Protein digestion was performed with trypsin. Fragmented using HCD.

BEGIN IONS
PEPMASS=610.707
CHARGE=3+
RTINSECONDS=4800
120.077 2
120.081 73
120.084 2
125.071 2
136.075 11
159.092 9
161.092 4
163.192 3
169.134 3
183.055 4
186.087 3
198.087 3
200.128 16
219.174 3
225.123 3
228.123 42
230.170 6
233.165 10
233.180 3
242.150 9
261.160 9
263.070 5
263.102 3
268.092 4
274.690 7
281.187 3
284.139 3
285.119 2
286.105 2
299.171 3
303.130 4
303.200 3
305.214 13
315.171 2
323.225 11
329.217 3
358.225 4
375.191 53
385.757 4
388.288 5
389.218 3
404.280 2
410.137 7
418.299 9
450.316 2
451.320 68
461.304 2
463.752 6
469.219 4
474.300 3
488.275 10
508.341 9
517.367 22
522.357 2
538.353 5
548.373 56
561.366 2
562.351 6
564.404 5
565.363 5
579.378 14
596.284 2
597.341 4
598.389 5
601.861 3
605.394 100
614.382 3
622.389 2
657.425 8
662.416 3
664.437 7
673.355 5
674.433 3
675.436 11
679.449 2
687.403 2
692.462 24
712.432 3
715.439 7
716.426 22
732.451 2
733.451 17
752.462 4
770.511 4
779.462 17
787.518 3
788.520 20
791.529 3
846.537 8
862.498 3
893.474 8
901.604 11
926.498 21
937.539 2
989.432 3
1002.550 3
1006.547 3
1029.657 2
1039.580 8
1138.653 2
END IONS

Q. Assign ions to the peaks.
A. 451.320 [y1+ +K[TMTpro]] | 579.378 [y2+ +Q] | 692.462 [y3+ +L] | 791.529 [y4+ +V] | 418.299 [b1+ +[TMTpro]-L] | 517.367 [b2+ +V] | 664.437 [b3+ +F] | 779.462 [b4+ +D] | 926.498 [b5+ +M[Oxidation]] | 1039.580 [b6+ +L] | 1138.653 [b7+ +V] | 561.366 [y2-H2O+] | 562.351 [y2-NH3+] | 675.436 [y3-NH3+] | 862.498 [b5-CH4SO+] | 410.137 [int. FDM[Oxidation]] | 120.081 [Imm-F] | 305.214 [intact tag]

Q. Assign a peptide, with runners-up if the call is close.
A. {"[TMTpro]-LVFDM[Oxidation]LVLQK[TMTpro]": 0.99}

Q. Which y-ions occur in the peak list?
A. y1, y2, y3 and y4.